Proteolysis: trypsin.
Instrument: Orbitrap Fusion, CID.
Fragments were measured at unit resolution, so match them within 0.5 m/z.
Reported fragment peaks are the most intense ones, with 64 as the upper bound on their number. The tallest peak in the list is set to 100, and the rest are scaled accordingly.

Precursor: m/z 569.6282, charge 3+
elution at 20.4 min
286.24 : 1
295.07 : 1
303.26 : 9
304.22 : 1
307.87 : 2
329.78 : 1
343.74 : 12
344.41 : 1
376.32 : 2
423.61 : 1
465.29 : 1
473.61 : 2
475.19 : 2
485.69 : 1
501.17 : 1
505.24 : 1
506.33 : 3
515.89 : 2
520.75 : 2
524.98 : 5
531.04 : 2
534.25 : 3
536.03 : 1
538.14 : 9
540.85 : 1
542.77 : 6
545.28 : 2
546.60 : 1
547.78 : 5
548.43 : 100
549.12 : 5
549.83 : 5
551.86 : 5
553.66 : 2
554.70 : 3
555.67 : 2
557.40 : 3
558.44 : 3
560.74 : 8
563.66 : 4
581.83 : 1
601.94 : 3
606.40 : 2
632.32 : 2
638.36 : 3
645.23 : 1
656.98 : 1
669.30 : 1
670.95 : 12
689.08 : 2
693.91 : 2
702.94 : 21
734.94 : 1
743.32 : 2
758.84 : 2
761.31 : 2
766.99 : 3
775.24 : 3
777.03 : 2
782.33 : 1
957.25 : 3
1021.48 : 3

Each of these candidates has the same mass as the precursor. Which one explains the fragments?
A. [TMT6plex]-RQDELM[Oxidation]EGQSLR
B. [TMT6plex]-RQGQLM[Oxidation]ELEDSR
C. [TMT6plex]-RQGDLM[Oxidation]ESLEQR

Answer: C

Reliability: 99%
What each peak is: {"y(2)": 303.26, "b(4)^2": 343.74, "b(7)^2": 538.14, "y(4)": 545.28, "b(9)^2": 638.36, "b(10)^2": 702.94, "y(6)": 761.31, "b(11)^2": 766.99, "y(8)": 1021.48}